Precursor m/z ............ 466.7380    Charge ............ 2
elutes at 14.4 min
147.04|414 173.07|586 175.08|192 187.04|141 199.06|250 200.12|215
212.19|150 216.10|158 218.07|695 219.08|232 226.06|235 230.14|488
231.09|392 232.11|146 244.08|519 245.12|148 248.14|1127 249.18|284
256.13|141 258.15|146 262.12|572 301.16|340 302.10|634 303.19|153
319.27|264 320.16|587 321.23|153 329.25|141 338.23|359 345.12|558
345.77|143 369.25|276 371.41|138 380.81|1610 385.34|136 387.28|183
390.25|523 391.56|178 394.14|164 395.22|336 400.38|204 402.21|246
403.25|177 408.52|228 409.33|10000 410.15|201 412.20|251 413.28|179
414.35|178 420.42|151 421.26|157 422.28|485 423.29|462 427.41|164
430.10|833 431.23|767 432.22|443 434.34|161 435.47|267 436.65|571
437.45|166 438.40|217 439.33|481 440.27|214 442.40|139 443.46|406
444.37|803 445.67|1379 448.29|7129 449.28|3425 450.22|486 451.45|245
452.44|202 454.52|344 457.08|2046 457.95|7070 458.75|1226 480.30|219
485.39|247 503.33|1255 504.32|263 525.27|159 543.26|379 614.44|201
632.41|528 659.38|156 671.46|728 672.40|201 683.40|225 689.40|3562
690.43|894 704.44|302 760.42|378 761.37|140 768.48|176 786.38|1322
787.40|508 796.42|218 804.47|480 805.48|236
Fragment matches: 147.04: y1 | 173.07: b2 | 226.06: b3-H2O | 244.08: b3 | 262.12: y2 | 301.16: b4 | 380.81: y7(2+) | 390.25: y3 | 409.33: y8(2+) | 412.20: b5-H2O | 430.10: b5 | 457.95: prec-H2O(2+) | 485.39: y4-H2O | 503.33: y4 | 504.32: y4 13C | 543.26: b6 | 614.44: y5-H2O | 632.41: y5 | 689.40: y6 | 690.43: y6 13C | 760.42: y7 | 761.37: y7 13C | 786.38: b8 | 787.40: b8 13C
Sequence: DGAGELKDK 99%
Modifications: none | Theoretical neutral mass: 931.4611 Da | Mass error: +0.4 ppm | Explained intensity: 47% | Backbone bonds with an ion: 8 of 8 | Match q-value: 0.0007 | Source protein: Ig-like domain (Group 2) (SAMN02745229_02748, A0A1M5ZVN4) | Organism: Butyrivibrio fibrisolvens | Order not fixed by the main ion series: none

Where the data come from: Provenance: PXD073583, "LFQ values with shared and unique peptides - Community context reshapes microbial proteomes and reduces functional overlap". The proteins underwent trypsin digestion. The spectra were recorded with CID fragmentation. Fragment tolerance: 0.5 m/z.